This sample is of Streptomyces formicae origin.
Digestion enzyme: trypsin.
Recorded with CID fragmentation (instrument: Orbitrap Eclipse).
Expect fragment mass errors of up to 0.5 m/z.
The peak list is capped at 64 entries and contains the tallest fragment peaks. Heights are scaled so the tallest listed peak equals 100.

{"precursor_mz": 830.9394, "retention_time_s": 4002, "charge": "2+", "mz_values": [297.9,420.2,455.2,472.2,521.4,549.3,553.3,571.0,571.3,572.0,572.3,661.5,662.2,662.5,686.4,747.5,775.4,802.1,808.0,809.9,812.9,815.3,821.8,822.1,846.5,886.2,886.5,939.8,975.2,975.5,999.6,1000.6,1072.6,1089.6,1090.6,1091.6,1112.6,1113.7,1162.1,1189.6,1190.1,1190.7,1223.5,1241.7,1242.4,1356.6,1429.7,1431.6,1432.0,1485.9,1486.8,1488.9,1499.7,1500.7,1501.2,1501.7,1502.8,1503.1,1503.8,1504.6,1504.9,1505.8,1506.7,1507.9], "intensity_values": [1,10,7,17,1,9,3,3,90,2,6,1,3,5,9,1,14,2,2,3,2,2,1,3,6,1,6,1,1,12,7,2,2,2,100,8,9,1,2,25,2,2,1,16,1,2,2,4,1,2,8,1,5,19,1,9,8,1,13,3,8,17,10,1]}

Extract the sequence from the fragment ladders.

Precursor: m/z 830.9394; charge: 2+; neutral mass: 1659.864 Da.

The y-ion series, read from the C-terminus, with a start of 19.018 (water plus a proton):
y(n) 472.2: +453.2 = an unassigned stretch
y(n) 571.3: +99.1 = V
y(n) 686.4: +115.1 = D
y(n) 815.3: +128.9 = E
y(n) 886.5: +71.2 = A
y(n) 999.6: +113.1 = L/I
y(n) 1112.6: +113.0 = L/I
y(n) 1241.7: +129.1 = E
Delta mass, final y ion to intact peptide (MH+): 419.2 = D with the terminal +304.21

Series: b; read from: N-terminus; start: a proton (1.007):
b1 420.2: +419.2 = D with the terminal +304.21
b2 549.3: +129.1 = E
b3 662.5: +113.2 = L/I
b4 775.4: +112.9 = L/I
b5 846.5: +71.1 = A
b6 975.5: +129.0 = E
b7 1090.6: +115.1 = D
b8 1189.6: +99.0 = V
b(n) 1486.8: +297.2 = a gap consistent with C(+57.02) + H
Last b ion to MH+ minus water: 156.1 = R

Result: (tmtpro)-DELLAEDV[297.2 Da]R, incomplete where a mass is shown. Any L could be I.

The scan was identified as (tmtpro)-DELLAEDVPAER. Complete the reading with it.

The gap of 297.2 is PAE, calculated 297.132.
Total: 1659.864 Da calculated, 1659.864 Da from the precursor.

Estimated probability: 0.99
Assigned peaks:
420.2	b1
455.2	y4-17
472.2	y4
549.3	b2
553.3	y5-18
571.3	y5
662.5	b3
686.4	y6
775.4	b4
815.3	y7
822.1	prec-18^2+
846.5	b5
886.5	y8
975.5	b6
999.6	y9
1000.6	y9 M+1
1072.6	b7-18
1090.6	b7
1091.6	b7 M+1
1112.6	y10
1113.7	y10 M+1
1189.6	b8
1241.7	y11
1486.8	b11